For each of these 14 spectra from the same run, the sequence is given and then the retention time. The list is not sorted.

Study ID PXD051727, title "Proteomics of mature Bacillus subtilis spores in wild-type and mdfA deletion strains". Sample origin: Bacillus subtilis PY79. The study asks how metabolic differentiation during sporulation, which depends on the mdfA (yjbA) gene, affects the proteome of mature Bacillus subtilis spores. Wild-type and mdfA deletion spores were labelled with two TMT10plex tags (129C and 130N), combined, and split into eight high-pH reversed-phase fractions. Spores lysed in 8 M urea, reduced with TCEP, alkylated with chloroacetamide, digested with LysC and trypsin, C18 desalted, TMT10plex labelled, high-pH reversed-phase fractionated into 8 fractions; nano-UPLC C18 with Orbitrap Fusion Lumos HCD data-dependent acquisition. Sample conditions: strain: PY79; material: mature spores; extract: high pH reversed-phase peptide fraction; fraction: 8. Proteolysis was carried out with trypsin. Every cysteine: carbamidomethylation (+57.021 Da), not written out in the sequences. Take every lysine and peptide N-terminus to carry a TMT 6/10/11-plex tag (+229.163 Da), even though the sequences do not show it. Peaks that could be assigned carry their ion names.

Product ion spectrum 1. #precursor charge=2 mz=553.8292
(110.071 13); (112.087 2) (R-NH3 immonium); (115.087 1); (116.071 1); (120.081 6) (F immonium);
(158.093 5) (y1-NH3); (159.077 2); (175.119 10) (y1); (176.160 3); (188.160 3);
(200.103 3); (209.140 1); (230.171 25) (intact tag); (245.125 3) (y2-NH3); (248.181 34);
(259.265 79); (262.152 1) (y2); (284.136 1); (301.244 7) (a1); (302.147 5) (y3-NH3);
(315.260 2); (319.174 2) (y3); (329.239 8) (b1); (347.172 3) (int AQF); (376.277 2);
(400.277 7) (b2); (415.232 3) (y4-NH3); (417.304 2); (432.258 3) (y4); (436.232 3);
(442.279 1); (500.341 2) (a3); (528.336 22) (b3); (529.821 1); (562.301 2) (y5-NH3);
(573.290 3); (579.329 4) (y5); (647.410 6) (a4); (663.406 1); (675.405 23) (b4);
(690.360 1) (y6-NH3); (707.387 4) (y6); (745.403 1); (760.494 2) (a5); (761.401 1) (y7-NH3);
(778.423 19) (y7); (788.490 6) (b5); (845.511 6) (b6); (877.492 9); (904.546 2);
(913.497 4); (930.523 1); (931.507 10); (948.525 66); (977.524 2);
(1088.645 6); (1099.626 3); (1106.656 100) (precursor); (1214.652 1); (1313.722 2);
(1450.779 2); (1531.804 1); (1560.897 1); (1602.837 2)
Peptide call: VAQFLGSR
Assignment confidence: 99%
Retention time: 52.1 min

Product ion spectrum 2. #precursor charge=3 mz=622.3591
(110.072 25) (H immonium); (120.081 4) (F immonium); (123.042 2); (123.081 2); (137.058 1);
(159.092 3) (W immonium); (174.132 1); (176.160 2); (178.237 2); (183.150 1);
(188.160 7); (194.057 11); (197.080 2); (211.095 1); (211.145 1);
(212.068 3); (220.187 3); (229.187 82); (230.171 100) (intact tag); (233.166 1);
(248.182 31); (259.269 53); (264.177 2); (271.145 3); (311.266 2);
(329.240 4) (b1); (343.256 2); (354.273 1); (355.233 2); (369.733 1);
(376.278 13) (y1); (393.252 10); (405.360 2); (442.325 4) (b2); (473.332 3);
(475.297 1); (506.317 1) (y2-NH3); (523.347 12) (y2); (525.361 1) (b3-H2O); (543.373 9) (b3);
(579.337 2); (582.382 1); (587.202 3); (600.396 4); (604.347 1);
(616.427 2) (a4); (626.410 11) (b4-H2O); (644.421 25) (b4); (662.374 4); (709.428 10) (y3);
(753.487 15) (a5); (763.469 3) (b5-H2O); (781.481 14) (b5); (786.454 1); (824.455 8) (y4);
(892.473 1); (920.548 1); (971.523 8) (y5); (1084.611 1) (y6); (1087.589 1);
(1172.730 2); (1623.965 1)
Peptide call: VITTHLFDWFK
Assignment confidence: 90%
Retention time: 99.7 min

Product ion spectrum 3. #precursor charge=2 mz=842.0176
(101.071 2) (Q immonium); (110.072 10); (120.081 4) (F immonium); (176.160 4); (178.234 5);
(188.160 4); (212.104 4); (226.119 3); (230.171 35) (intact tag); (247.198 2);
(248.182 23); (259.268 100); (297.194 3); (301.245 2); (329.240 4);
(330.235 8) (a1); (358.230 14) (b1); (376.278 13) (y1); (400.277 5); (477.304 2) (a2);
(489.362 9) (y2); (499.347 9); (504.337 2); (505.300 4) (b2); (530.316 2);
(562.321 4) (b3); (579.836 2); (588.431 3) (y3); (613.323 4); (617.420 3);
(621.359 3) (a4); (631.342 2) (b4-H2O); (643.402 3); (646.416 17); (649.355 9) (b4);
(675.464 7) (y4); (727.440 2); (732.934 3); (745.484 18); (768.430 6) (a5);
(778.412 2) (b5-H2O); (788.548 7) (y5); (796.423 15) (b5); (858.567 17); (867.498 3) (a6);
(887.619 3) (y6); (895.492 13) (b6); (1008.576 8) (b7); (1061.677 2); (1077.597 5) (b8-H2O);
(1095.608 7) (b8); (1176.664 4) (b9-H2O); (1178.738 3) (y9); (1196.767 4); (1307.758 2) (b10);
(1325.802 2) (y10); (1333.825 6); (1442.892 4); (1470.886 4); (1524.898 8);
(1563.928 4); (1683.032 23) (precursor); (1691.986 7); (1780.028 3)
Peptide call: QFGSFVLSVLK
Assignment confidence: 99%
Retention time: 103.3 min

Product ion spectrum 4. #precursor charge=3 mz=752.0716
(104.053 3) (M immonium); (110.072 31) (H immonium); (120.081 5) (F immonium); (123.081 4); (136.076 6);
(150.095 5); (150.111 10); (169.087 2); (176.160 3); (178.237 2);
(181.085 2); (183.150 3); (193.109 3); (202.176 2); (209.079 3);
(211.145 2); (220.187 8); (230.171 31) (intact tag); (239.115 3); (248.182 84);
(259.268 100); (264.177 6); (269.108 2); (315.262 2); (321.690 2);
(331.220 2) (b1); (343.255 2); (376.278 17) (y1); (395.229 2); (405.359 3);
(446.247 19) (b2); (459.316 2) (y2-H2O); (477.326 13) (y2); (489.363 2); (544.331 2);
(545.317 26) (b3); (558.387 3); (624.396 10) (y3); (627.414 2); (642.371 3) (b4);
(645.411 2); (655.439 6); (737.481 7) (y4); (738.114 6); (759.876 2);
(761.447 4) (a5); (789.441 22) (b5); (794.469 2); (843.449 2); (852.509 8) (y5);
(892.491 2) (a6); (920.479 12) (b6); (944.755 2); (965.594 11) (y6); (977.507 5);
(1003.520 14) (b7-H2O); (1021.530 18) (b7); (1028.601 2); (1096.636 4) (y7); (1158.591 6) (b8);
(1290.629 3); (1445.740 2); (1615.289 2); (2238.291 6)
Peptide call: TDVPFMTHMLDLFTK
Assignment confidence: 99%
Retention time: 111.5 min

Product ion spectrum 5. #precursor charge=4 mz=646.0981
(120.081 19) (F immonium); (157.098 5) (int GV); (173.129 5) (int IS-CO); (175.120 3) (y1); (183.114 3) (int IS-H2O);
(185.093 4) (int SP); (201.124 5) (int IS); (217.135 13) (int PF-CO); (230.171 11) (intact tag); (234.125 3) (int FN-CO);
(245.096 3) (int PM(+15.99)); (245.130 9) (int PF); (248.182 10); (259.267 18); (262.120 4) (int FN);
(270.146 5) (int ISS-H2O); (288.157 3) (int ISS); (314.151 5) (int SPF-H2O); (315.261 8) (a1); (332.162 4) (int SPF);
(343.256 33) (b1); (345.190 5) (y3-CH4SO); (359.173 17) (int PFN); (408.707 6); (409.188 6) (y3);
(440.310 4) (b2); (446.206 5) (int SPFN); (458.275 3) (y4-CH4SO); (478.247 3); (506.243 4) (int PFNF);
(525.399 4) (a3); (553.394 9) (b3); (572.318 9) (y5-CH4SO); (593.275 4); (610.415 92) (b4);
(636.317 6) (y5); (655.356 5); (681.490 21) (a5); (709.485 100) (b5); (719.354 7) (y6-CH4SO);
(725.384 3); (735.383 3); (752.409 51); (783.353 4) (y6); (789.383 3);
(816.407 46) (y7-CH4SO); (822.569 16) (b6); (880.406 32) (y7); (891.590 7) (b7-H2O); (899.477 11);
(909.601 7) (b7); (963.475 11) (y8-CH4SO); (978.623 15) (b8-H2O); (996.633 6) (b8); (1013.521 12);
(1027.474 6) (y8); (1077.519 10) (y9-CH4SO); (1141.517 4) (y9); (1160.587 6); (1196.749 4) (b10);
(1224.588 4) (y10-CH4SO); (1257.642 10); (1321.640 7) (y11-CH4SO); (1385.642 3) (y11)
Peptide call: LPLGVISSISPFNFPM(+15.99)NLSM(+15.99)R
Assignment confidence: 99%
Retention time: 112.7 min

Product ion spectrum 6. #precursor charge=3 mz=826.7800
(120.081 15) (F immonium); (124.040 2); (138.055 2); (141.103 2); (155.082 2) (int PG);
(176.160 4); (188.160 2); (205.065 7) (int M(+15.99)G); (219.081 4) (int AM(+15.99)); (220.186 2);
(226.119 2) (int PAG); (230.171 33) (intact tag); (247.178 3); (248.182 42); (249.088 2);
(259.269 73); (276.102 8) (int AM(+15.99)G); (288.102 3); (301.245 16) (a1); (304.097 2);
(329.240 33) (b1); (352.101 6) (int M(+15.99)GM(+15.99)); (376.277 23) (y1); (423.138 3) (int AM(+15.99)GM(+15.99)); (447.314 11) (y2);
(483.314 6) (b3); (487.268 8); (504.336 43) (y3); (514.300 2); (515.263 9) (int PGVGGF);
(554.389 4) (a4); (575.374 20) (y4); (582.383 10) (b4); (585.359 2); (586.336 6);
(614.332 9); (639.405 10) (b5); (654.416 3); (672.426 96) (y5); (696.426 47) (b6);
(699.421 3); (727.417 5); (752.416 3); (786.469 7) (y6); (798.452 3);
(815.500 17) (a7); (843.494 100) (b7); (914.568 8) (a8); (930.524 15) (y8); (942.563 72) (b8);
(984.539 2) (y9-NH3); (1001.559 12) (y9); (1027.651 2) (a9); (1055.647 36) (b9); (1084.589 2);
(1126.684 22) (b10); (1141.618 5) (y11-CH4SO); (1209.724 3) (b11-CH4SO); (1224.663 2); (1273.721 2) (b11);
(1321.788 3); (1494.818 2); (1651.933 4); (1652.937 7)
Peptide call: VPGVGGFVLAM(+15.99)GM(+15.99)ASGNPAGAK
Assignment confidence: 99%
Retention time: 73.5 min

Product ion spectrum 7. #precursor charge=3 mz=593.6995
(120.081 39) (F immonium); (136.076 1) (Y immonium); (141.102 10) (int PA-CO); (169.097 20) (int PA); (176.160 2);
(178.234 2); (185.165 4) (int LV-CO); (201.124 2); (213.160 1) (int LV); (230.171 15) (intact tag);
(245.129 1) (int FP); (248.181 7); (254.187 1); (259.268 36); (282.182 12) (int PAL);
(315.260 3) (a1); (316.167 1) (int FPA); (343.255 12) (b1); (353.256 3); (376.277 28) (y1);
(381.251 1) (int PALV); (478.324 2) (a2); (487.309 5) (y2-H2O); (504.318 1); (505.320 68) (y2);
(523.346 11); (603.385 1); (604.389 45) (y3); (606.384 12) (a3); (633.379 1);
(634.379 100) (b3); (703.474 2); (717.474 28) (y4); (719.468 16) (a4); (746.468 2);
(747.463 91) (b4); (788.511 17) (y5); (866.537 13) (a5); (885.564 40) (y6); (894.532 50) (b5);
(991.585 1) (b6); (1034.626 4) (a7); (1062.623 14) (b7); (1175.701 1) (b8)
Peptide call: LYQLFPALVEK
Assignment confidence: 99%
Retention time: 103.9 min

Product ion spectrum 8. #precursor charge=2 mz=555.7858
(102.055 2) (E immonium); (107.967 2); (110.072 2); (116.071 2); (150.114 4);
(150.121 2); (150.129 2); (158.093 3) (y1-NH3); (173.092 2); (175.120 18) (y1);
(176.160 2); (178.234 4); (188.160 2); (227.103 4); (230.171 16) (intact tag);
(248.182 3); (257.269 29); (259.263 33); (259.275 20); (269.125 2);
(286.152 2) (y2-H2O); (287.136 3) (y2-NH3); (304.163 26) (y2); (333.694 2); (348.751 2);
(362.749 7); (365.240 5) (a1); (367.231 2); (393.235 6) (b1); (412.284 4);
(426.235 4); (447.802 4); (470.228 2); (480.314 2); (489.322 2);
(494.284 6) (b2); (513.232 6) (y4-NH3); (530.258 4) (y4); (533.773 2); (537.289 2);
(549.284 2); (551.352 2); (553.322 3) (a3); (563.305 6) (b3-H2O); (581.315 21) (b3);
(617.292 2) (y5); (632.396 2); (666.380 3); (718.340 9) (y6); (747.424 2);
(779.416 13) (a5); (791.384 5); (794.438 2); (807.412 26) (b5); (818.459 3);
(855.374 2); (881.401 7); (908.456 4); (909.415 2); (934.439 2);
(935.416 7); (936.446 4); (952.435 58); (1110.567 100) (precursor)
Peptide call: YTSPEER
Assignment confidence: 98%
Retention time: 17.5 min

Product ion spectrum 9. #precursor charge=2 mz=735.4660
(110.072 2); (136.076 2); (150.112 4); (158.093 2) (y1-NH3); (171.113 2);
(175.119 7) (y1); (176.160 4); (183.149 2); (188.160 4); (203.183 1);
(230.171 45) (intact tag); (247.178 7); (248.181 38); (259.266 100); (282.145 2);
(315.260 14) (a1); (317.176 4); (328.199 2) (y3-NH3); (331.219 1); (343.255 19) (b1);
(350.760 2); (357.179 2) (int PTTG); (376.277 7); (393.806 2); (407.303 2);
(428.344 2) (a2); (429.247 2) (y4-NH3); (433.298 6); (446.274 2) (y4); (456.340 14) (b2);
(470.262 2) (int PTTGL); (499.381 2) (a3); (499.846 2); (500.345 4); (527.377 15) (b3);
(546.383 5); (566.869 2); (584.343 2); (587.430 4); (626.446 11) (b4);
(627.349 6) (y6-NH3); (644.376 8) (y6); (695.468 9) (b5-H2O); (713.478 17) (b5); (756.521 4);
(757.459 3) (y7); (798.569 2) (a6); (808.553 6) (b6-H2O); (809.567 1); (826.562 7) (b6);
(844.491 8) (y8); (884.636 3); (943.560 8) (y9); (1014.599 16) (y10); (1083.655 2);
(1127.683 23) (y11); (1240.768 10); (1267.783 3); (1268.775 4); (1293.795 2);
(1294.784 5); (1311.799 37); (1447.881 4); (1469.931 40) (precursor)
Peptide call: LLAVSIPTTGLR
Assignment confidence: 99%
Retention time: 81.2 min

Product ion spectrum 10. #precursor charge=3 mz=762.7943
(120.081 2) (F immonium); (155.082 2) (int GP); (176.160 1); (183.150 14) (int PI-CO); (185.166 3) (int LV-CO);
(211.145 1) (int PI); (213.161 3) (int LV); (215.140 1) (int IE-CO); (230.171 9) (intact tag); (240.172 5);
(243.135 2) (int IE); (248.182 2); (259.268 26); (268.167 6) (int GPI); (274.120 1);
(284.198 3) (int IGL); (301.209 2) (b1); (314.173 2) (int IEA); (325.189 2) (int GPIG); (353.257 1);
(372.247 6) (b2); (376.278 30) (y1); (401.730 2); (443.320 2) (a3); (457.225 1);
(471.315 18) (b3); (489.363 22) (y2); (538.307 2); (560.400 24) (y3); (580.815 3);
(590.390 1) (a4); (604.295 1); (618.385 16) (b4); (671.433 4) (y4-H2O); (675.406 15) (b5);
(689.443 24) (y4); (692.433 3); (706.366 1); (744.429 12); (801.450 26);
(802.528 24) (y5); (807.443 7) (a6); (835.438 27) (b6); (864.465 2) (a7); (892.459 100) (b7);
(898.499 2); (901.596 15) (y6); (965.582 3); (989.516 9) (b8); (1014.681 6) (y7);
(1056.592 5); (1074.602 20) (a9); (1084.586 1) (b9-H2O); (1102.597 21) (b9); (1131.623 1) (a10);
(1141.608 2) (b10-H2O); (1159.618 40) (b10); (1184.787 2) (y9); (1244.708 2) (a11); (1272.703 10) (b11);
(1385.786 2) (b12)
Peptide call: AAVFGCGPIGLLVIEALK
Assignment confidence: 99%
Retention time: 113.5 min

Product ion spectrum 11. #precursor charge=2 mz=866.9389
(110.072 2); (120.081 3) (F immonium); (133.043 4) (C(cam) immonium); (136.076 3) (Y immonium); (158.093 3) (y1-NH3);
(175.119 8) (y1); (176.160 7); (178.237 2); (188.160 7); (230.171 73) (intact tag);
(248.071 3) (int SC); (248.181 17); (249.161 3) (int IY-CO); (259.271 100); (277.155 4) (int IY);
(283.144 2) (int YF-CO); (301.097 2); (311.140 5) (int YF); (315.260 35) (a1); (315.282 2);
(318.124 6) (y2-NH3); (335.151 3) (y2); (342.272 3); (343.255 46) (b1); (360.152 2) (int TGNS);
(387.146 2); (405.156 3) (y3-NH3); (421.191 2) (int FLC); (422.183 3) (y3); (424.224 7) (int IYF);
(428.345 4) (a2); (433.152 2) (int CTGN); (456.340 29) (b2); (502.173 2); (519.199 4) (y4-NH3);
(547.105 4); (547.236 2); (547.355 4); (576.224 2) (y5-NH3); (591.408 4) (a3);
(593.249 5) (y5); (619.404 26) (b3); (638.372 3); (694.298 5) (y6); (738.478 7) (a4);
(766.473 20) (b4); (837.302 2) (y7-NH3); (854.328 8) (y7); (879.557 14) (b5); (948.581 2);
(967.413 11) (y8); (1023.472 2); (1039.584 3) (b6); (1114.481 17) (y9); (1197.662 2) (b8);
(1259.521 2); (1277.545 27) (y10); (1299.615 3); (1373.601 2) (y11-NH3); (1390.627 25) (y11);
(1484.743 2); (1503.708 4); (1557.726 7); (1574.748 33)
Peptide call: IIYFLCTGNSCR
Assignment confidence: 99%
Retention time: 80.8 min

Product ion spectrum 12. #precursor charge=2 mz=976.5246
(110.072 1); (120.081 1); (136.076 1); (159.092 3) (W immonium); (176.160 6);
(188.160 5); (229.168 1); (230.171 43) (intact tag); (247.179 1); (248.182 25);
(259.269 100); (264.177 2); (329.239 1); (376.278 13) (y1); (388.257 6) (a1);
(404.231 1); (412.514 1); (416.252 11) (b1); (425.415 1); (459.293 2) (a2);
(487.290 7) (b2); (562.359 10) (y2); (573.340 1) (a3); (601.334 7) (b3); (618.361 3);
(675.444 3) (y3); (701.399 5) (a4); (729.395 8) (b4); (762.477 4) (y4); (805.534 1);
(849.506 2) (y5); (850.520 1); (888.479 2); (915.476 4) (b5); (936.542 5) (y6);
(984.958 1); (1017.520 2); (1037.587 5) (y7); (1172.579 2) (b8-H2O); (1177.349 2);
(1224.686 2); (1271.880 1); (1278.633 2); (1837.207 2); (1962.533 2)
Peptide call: WANQWTSSSLWK
Assignment confidence: 99%
Retention time: 83.4 min

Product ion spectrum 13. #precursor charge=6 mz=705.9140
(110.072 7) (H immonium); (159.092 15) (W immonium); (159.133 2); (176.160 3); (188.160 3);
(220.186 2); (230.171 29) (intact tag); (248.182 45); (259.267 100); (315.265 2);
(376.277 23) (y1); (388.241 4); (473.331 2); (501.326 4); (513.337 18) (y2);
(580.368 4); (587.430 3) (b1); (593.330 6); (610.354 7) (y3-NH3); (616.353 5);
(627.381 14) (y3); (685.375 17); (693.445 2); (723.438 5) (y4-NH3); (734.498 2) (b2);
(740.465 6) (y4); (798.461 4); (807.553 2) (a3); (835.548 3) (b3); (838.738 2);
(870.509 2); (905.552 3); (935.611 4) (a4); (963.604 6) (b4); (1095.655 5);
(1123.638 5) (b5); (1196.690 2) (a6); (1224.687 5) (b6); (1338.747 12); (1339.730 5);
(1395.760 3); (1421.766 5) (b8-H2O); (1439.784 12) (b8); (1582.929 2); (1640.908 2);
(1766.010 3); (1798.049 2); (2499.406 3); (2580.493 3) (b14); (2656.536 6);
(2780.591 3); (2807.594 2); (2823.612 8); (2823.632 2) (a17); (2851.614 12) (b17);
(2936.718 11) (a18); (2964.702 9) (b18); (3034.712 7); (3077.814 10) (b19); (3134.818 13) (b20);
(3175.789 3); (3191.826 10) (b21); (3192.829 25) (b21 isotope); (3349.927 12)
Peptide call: KFTQCTNTISPEKKPSSILGGWIINHK
Assignment confidence: 99%
Retention time: 74.8 min

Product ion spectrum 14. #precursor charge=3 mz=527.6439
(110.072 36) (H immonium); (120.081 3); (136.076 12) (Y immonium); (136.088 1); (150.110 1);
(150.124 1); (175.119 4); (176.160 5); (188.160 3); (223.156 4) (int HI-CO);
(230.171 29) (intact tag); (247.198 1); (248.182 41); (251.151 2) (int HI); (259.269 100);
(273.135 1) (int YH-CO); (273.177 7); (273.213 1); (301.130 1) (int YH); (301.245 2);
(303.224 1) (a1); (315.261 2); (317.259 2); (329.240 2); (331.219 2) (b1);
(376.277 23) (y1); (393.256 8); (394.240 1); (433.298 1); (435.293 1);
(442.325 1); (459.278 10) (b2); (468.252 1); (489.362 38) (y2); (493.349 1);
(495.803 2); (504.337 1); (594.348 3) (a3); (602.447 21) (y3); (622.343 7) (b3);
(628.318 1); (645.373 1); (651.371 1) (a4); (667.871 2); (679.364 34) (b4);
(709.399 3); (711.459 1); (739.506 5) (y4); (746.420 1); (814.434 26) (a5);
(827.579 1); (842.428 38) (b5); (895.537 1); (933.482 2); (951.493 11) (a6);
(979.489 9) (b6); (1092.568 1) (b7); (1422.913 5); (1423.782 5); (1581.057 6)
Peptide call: TQYGYHIIK
Assignment confidence: 99%
Retention time: 44.3 min